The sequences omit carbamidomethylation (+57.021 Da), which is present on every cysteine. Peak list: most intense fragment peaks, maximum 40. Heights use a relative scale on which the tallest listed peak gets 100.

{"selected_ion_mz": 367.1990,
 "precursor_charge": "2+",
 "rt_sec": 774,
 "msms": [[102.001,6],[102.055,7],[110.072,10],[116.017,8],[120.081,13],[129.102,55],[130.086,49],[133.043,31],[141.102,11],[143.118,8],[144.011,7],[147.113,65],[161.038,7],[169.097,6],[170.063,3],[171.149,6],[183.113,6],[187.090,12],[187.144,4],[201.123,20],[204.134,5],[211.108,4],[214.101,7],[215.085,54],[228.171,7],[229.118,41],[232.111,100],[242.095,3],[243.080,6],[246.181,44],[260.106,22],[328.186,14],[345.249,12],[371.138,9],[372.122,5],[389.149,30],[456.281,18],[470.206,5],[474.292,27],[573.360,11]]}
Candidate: AGMEVVK (95%)
Chemical formula: C31H56N8O10S; Precursor error: -0.8 ppm; Explained intensity: 70%; Cleavages seen: 4 of 6; From protein: C-Maf-inducing protein (Cmip, Q9D486); Taxon: Mus musculus; Measured neutral mass: 732.383 Da; Order taken from the database: A1-M3
Ion assignments:
102.055	E immonium
129.102	y1-18
130.086	y1-17
147.113	y1
201.123	int(EV-28)
211.108	int(EV-18)
228.171	y2-18
229.118	int(EV)
232.111	a3
242.095	b3-18
246.181	y2
260.106	b3
328.186	int(EVV)
345.249	y3
371.138	b4-18
389.149	b4
456.281	y4-18
470.206	b5-18
474.292	y4

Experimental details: Species of origin: Mus musculus. Conditions of this sample: fraction: SAX fraction pH 11. The digest was prepared with trypsin. MS/MS fragmentation: HCD.